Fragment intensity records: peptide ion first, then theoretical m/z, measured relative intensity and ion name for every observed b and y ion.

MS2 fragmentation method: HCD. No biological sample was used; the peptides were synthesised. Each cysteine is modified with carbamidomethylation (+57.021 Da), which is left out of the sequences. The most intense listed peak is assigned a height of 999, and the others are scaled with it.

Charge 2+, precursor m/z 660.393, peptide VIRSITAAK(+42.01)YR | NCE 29
175.1190 Th / 859 [y(1)]
213.1598 Th / 300 [b(2)]
338.1823 Th / 150 [y(2)]
369.2609 Th / 609 [b(3)]
554.3171 Th / 150 [y(9)^2]
579.3250 Th / 160 [y(4)]
650.3621 Th / 310 [y(5)]
751.4097 Th / 649 [y(6)]
812.4988 Th / 360 [b(8)]
864.4938 Th / 340 [y(7)]
951.5258 Th / 999 [y(8)]
982.6044 Th / 529 [b(9)]
1145.6677 Th / 310 [b(10)]

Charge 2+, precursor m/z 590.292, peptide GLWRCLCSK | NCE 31
147.1128 Th / 569 [y(1)]
171.1128 Th / 160 [b(2)]
234.1448 Th / 999 [y(2)]
337.1656 Th / 20 [b(5)^2]
357.1921 Th / 10 [b(3)]
393.7076 Th / 80 [b(6)^2]
394.1755 Th / 619 [y(3)]
412.1993 Th / 30 [y(6)^2]
473.7229 Th / 70 [b(7)^2]
505.2390 Th / 599 [y(7)^2]
507.2596 Th / 110 [y(4)]
513.2932 Th / 210 [b(4)]
517.2390 Th / 20 [b(8)^2]
561.7810 Th / 150 [y(8)^2]
667.2902 Th / 240 [y(5)]
673.3239 Th / 310 [b(5)]
786.4080 Th / 819 [b(6)]
823.3913 Th / 210 [y(6)]
946.4386 Th / 839 [b(7)]
1009.4706 Th / 420 [y(7)]
1033.4706 Th / 559 [b(8)]

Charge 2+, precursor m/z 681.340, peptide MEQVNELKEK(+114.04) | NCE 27
261.0904 Th / 390 [b(2)]
261.1557 Th / 280 [y(1)]
389.1489 Th / 759 [b(3)]
390.1983 Th / 140 [y(2)]
488.2173 Th / 170 [b(4)]
518.2933 Th / 350 [y(3)]
551.2986 Th / 180 [y(8)^2]
615.8199 Th / 130 [y(9)^2]
631.3774 Th / 370 [y(4)]
731.3029 Th / 140 [b(6)]
760.4199 Th / 240 [y(5)]
874.4629 Th / 999 [y(6)]
973.5313 Th / 529 [y(7)]
1101.5898 Th / 320 [y(8)]

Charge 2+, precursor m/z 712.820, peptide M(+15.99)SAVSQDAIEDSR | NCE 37
175.1190 Th / 90 [y(1)]
235.0747 Th / 999 [b(2)]
262.1510 Th / 939 [y(2)]
306.1118 Th / 629 [b(3)]
377.1779 Th / 190 [y(3)]
405.1802 Th / 60 [b(4)]
506.2205 Th / 130 [y(4)]
619.3046 Th / 100 [y(5)]
690.3417 Th / 440 [y(6)]
805.3687 Th / 240 [y(7)]
933.4272 Th / 130 [y(8)]
1020.4592 Th / 789 [y(9)]
1119.5277 Th / 280 [y(10)]
1190.5648 Th / 130 [y(11)]
1277.5968 Th / 60 [y(12)]

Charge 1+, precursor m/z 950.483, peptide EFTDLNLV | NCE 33
277.1183 Th / 819 [b(2)]
493.1929 Th / 999 [b(4)]
606.2770 Th / 291 [b(5)]
720.3199 Th / 208 [b(6)]
833.4039 Th / 250 [b(7)]

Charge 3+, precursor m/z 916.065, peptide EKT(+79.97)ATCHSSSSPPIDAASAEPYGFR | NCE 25
379.2088 Th / 30 [y(3)]
611.2437 Th / 30 [b(5)]
628.7343 Th / 30 [b(11)^2]
639.3250 Th / 310 [y(5)]
677.2607 Th / 60 [b(12)^2]
725.7870 Th / 50 [b(13)^2]
745.8674 Th / 999 [y(14)^2]
768.3675 Th / 230 [y(6)]
782.3291 Th / 200 [b(14)^2]
789.3834 Th / 70 [y(15)^2]
839.4046 Th / 160 [y(7)]
839.8426 Th / 180 [b(15)^2]
875.3611 Th / 130 [b(16)^2]
910.8797 Th / 120 [b(17)^2]
926.4366 Th / 410 [y(8)]
954.3957 Th / 80 [b(18)^2]
988.4609 Th / 50 [y(19)^2]
989.9142 Th / 50 [b(19)^2]
997.4738 Th / 240 [y(9)]
1054.4355 Th / 170 [b(20)^2]
1068.5109 Th / 210 [y(10)]
1183.5378 Th / 200 [y(11)]
1256.4613 Th / 140 [b(11)]
1393.6747 Th / 120 [y(13)]
1490.7274 Th / 40 [y(14)]

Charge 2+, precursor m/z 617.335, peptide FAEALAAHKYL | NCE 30
132.1019 Th / 40 [y(1)]
219.1128 Th / 999 [b(2)]
295.1652 Th / 330 [y(2)]
348.1554 Th / 529 [b(3)]
351.7003 Th / 20 [y(6)^2]
408.2423 Th / 250 [y(7)^2]
419.1925 Th / 390 [b(4)]
423.2602 Th / 250 [y(3)]
443.7609 Th / 90 [y(8)^2]
470.2560 Th / 80 [b(9)^2]
508.2822 Th / 270 [y(9)^2]
532.2766 Th / 110 [b(5)]
543.8007 Th / 260 [y(10)^2]
551.7877 Th / 270 [b(10)^2]
560.3191 Th / 300 [y(4)]
603.3137 Th / 80 [b(6)]
631.3562 Th / 230 [y(5)]
674.3508 Th / 50 [b(7)]
702.3933 Th / 490 [y(6)]
811.4097 Th / 90 [b(8)]
815.4774 Th / 360 [y(7)]
886.5145 Th / 370 [y(8)]
939.5047 Th / 200 [b(9)]
1015.5571 Th / 360 [y(9)]
1086.5942 Th / 120 [y(10)]
1102.5680 Th / 20 [b(10)]

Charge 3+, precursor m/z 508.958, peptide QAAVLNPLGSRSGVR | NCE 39
175.1190 Th / 370 [y(1)]
200.1030 Th / 90 [b(2)]
271.1401 Th / 70 [b(3)]
274.1874 Th / 10 [y(2)]
359.7014 Th / 60 [y(7)^2]
416.2434 Th / 40 [y(8)^2]
418.2408 Th / 60 [y(4)]
464.7698 Th / 759 [y(9)^2]
521.7913 Th / 589 [y(10)^2]
578.3333 Th / 999 [y(11)^2]
626.3439 Th / 10 [b(13)^2]
627.8675 Th / 300 [y(12)^2]
661.3740 Th / 10 [y(6)]
663.3860 Th / 669 [y(13)^2]
698.9046 Th / 160 [y(14)^2]
718.3954 Th / 40 [y(7)]
831.4796 Th / 20 [y(8)]
928.5323 Th / 80 [y(9)]
1042.5752 Th / 20 [y(10)]